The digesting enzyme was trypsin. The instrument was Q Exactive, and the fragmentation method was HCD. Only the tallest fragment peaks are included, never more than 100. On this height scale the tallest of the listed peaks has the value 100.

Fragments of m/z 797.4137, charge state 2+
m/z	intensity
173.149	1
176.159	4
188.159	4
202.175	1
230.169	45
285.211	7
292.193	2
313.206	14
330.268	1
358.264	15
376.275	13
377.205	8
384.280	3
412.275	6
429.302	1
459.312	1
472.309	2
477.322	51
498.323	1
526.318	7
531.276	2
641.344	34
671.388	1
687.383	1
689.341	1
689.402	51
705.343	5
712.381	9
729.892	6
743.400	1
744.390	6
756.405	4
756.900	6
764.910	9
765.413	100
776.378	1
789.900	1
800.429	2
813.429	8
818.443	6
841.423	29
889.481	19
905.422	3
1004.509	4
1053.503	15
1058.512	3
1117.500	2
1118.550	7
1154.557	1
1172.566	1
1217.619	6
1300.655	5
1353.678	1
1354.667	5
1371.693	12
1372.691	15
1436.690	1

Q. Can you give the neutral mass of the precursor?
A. 1592.813 Da; that is (m/z − 1.00728) times 2.

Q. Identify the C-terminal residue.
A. Lysine, K.

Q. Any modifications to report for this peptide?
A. Yes, the following: a TMT 6/10/11-plex tag on the N-terminus, oxidation on M1 and a TMT 6/10/11-plex tag on K10.

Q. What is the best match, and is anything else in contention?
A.
1) (tmt)-M(ox)VNDAEPDTK(tmt) | 99%

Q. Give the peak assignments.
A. y1+ +K(tmt) = 376.275 | y2+ +T = 477.322 | y4+ +PD = 689.402 | y5+ +E = 818.443 | y6+ +A = 889.481 | y7+ +D = 1004.509 | y8+ +N = 1118.550 | y9+ +V = 1217.619 | b1+ +(tmt)-M(ox) = 377.205 | b4+ +VND = 705.343 | b5+ +A = 776.378 | b6+ +E = 905.422 | b8+ +PD = 1117.500 | y1-H2O+ = 358.264 | y2-H2O+ = 459.312 | y4-H2O+ = 671.388 | y5-H2O+ = 800.429 | b2-CH4SO+ = 412.275 | b3-CH4SO+ = 526.318 | b4-CH4SO+ = 641.344 | b5-CH4SO+ = 712.381 | b6-CH4SO+ = 841.423 | b8-CH4SO+ = 1053.503 | b9-CH4SO+ = 1154.557 | precursor-CH4SO++ = 765.413 | tag ion = 230.169

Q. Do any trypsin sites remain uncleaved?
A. Missed sites: 0.

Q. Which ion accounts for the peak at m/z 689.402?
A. The ion at m/z 689.402 is y4+, corresponding to the last 4 residues (PDTK), charge 1+.